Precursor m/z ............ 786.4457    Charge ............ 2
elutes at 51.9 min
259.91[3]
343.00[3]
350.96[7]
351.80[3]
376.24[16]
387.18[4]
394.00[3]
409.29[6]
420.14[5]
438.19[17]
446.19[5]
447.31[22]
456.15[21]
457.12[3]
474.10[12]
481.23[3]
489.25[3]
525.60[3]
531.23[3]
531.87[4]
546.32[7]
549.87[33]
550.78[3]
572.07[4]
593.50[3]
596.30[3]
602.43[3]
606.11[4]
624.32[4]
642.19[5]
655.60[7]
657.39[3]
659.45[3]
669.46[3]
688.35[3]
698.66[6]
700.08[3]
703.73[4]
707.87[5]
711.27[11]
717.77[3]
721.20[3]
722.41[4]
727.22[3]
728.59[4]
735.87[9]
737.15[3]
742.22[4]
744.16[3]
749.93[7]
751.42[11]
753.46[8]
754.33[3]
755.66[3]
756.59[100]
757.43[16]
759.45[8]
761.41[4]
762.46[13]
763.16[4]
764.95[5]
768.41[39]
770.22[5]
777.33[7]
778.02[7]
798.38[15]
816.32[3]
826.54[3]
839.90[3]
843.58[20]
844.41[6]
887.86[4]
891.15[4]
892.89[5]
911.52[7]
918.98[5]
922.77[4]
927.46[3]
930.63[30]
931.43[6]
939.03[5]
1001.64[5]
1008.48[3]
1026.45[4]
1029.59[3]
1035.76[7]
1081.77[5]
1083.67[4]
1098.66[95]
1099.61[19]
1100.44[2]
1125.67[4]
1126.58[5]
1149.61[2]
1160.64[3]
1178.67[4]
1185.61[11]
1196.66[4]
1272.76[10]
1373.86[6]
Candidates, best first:
* TPTSSPASSPLVAK[TMT6plex] (confidence 99%)
Modified residues: a TMT 6/10/11-plex tag on K14; Precursor error: -0.1 ppm; Cleavages seen: 13 of 13; Organism: Homo sapiens; Order not shown by the fragments: none
Assigned peaks: 376.24: y1 | 387.18: b4 | 446.19: a5 | 447.31: y2 | 456.15: b5-H2O | 457.12: b5-H2O isotope | 474.10: b5 | 546.32: y3 | 549.87: y9 2+ | 624.32: b7-H2O | 659.45: y4 | 711.27: b8-H2O | 735.87: y13 2+ | 756.59: y5 | 757.43: y5 isotope | 798.38: b9-H2O | 816.32: b9 | 826.54: y6-NH3 | 843.58: y6 | 844.41: y6 isotope | 930.63: y7 | 1001.64: y8 | 1008.48: b11-H2O | 1026.45: b11 | 1098.66: y9 | 1099.61: y9 isotope | 1125.67: b12 | 1178.67: b13-H2O | 1185.61: y10 | 1196.66: b13 | 1272.76: y11 | 1373.86: y12

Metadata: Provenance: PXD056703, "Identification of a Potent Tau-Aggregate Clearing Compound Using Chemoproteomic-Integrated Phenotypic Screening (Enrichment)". The specimen is from Homo sapiens. Chemoproteomic target identification for a tau-aggregate clearing compound: SH-SY5Y cells were treated with photoaffinity/alkyne probe compounds with or without excess competitor compound, and probe-labelled proteins were enriched and quantified by TMT multiplexing. The study aims to find the protein targets (e.g. ER thioredoxin-domain proteins) that mediate tau aggregate clearance. Sample conditions: strain: SH-SY5Y; material: cell lysate; extract: streptavidin enrichment of probe-labelled proteins. The proteins were cleaved with trypsin. Which instrument and fragmentation? Orbitrap Fusion Lumos and CID. MS2 resolution: low (0.5 m/z tolerance).